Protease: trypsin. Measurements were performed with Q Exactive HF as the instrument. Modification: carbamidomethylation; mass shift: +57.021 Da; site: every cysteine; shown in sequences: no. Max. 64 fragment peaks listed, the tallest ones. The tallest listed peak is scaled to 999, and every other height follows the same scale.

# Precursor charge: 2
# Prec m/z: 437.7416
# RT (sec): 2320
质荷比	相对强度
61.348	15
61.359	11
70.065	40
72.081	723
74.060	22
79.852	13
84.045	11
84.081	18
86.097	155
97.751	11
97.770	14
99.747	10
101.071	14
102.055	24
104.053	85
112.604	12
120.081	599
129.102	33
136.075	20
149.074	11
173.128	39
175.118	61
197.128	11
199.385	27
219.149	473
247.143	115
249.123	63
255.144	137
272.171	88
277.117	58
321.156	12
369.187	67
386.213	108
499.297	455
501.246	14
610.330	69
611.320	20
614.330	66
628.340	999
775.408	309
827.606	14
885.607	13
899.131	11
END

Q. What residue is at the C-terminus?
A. Arginine, symbol R.

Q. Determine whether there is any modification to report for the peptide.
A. No, none.

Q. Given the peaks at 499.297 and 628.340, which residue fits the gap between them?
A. The spacing comes out at 129.043. That corresponds to glutamate (E), residue mass 129.043.

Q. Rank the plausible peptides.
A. VFEINPR, confident

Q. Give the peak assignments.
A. [(70.065, "imm. P"), (72.081, "imm. V"), (84.045, "imm. E-H2O"), (86.097, "imm. L/I"), (102.055, "imm. E"), (120.081, "imm. F"), (175.118, "y1"), (219.149, "a2"), (247.143, "b2"), (249.123, "int FE-CO"), (255.144, "y2-NH3"), (272.171, "y2"), (277.117, "int FE"), (369.187, "y3-NH3"), (386.213, "y3"), (499.297, "y4"), (610.330, "y5-H2O"), (628.340, "y5"), (775.408, "y6")]

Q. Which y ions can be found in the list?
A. y1, y2, y3, y4, y5 and y6.

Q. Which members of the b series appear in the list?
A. b2.

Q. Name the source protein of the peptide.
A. HATPase_c domain-containing protein (A0A5K4FAB9), residues 675 to 681 (other genes whose proteins hold it: 2).